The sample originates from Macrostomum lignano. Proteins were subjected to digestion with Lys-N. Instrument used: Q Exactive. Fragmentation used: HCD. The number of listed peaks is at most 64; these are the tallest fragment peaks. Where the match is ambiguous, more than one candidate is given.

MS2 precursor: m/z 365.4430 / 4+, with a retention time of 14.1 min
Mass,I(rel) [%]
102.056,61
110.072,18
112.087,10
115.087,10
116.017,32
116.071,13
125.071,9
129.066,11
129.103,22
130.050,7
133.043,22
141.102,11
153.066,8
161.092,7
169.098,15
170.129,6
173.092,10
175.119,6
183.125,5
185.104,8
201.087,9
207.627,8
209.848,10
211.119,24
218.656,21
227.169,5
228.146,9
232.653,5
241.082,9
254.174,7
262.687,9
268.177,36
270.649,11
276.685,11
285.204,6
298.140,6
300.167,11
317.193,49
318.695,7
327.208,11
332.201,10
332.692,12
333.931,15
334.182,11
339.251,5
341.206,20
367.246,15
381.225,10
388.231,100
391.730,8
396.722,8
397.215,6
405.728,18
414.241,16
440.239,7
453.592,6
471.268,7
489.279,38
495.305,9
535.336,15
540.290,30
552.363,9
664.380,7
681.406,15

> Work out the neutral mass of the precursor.
1457.743 Da, calculated as (m/z − 1.00728) × 4.

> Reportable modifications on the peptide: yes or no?
Yes. Modification list: carbamidomethylation on C8.

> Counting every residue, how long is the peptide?
Peptide length = 13 residues.

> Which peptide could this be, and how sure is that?
KRVPAEEC(cam)TARAA [0.99]

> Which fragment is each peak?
[(102.056, "immonium E"), (112.087, "immonium R-17"), (133.043, "immonium C(cam)"), (141.102, "int(PA-28)"), (161.092, "y2"), (169.098, "int(PA)"), (173.092, "int(TA)"), (201.087, "int(AE)"), (228.146, "int(AR)"), (232.653, "b4-17^2+"), (268.177, "b2-17"), (276.685, "b5^2+"), (285.204, "b2"), (298.140, "int(PAE)"), (300.167, "y3-17"), (317.193, "y3"), (332.201, "b6-18^2+"), (332.692, "b6-17^2+"), (341.206, "b6^2+"), (367.246, "b3-17"), (388.231, "y4"), (396.722, "b7-18^2+"), (397.215, "b7-17^2+"), (405.728, "b7^2+"), (471.268, "y5-18"), (489.279, "y5"), (535.336, "b5-17"), (552.363, "b5"), (664.380, "b6-17"), (681.406, "b6")]

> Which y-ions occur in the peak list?
y2, y3, y4 and y5.